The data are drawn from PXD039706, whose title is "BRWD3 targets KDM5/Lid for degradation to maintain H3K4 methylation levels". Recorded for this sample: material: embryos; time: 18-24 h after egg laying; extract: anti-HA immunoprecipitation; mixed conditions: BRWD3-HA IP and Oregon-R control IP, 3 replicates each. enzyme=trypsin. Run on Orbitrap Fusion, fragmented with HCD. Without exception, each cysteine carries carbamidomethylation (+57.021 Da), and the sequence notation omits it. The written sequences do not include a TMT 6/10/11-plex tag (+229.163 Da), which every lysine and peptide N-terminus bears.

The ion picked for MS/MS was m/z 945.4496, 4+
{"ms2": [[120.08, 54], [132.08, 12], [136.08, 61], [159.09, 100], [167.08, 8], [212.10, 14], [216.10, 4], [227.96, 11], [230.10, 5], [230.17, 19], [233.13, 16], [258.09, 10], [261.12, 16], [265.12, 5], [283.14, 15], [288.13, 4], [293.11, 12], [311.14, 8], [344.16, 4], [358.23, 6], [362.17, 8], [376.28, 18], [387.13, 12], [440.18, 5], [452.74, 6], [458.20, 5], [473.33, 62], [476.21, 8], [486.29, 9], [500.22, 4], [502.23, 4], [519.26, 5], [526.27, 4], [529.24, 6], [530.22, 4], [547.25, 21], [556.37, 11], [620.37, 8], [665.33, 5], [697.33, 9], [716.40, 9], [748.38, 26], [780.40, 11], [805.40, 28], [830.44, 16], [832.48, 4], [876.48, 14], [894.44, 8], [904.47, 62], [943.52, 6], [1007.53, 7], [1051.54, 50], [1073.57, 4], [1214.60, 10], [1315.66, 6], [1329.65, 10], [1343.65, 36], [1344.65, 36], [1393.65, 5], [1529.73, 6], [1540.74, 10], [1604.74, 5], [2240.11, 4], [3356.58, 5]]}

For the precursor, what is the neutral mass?
Multiplying (m/z − 1.00728) by 4 gives a neutral mass of 3777.769 Da.

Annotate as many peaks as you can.
159.09,Imm-W
473.33,y2
904.47,b6
136.08,Imm-Y
120.08,Imm-F
1051.54,b7
1344.65,b9 13C
1343.65,b9
805.40,b5
748.38,b4
547.25,int. PYTNA
230.17,cleaved tag
376.28,y1
261.12,int. PY
233.13,int. PY-CO
830.44,y5-CH4SO
283.14,int. FY-CO
212.10,int. PN
876.48,a6
387.13,int. PCE
293.11,int. YE
556.37,y3-CH4SO
780.40,y4
1329.65,y9-CH4SO
1540.74,y11-CH4SO
1214.60,b8
258.09,int. PC
716.40,y4-CH4SO
486.29,b2
697.33,y9++
362.17,int. PYT
311.14,int. FY
894.44,y5
620.37,y3
476.21,int. PYTN
1007.53,y6
943.52,y6-CH4SO
358.23,b1
1529.73,b10
1315.66,a9
665.33,y9-CH4SO++
1393.65,y9
230.10,int. PC-CO
265.12,int. YT
1604.74,y11
440.18,int. FYE
216.10,int. TN
344.16,int. PYT-H2O
500.22,int. PCEL

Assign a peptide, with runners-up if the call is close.
QQFDGVFYEWVPYTNAPNPCELNCM(ox)PK
Probability correct: 99%
Lower-ranked matches: n/a

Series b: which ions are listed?
b1, b2, b4, b5, b6, b7, b8, b9 and b10.

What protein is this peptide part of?
Papilin (Ppn, Q868Z9), residues 128 to 154; the same sequence is also encoded elsewhere (other genes: 1).

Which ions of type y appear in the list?
y1, y2, y3, y4, y5, y6, y9 and y11.

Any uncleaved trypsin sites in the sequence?
Count: 0.